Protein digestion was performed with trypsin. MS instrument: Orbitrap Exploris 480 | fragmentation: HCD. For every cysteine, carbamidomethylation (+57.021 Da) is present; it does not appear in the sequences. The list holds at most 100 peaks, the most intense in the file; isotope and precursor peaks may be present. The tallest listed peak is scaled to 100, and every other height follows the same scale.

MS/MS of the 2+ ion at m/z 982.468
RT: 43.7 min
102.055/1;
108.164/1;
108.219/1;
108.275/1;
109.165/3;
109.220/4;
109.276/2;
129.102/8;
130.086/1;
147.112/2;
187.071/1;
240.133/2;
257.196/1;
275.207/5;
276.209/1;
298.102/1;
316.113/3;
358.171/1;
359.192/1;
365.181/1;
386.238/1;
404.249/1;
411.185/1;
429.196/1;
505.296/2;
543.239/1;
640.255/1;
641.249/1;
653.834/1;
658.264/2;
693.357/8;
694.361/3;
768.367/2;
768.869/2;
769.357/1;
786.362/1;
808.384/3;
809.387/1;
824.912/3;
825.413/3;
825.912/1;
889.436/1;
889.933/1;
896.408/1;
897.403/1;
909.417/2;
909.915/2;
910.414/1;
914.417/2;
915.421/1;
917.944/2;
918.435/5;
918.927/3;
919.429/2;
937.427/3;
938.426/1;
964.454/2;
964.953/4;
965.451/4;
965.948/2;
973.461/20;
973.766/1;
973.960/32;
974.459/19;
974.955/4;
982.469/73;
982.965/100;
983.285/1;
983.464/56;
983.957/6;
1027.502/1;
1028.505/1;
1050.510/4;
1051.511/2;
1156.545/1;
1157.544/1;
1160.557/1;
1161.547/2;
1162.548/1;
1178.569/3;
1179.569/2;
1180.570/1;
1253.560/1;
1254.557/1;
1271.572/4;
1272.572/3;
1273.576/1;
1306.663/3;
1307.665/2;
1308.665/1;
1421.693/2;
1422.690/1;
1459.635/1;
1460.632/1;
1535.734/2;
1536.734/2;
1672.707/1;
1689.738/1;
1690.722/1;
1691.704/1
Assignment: EGELNDKQLEDGMTEKK, probability 0.99
Modifications: none
Formula: C80H134N22O33S
Calculated monoisotopic mass: 1962.9204 Da
Explained intensity: 89%
Neutral mass: 1962.921 Da
Order taken from the database: G12-M13
Fragment assignments: y1 at 147.112; y2 at 275.207; y3 at 404.249; y4 at 505.296; y6 at 693.357; y7 at 808.384; y8 at 937.427; y9 at 1050.510; y10 at 1178.569; y11 at 1306.663; y11^2 at 653.834; y12 at 1421.693; y13 at 1535.734; y13^2 at 768.367; y14^2 at 824.912; y15^2 at 889.436; y16^2 at 917.944; b2 at 187.071; b3 at 316.113; b4 at 429.196; b5 at 543.239; b6 at 658.264; b7 at 786.362; b8 at 914.417; b9 at 1027.502; b10 at 1156.545; b11 at 1271.572; b13 at 1459.635; b16^2 at 909.417; y1-18 at 129.102; y1-17 at 130.086; y2-18 at 257.196; y3-18 at 386.238; y10-18 at 1160.557; y10-17 at 1161.547; b3-18 at 298.102; b4-18 at 411.185; b6-18 at 640.255; b8-18 at 896.408; b11-18 at 1253.560; b15-17 at 1672.707; a1 at 102.055; parent-18^2 at 973.461; parent-17^2 at 973.960; parent^2 at 982.469; internal NDK at 358.171; internal TEK at 359.192; y2 iso1 at 276.209; y6 iso1 at 694.361; y13^2 iso1 at 768.869; y7 iso1 at 809.387; y14^2 iso1 at 825.413; y14^2 iso2 at 825.912; y15^2 iso1 at 889.933; b16^2 iso1 at 909.915; b16^2 iso2 at 910.414; b8 iso1 at 915.421; y8 iso1 at 938.426; parent-17^2 iso1 at 974.459; parent-17^2 iso2 at 974.955; parent^2 iso1 at 982.965; parent^2 iso2 at 983.464; b9 iso1 at 1028.505; y9 iso1 at 1051.511; b10 iso1 at 1157.544; y10-17 iso1 at 1162.548; y10 iso1 at 1179.569; y10 iso2 at 1180.570; b11-18 iso1 at 1254.557; b11 iso1 at 1272.572; b11 iso2 at 1273.576; y11 iso1 at 1307.665; y11 iso2 at 1308.665; y12 iso1 at 1422.690; b13 iso1 at 1460.632; y13 iso1 at 1536.734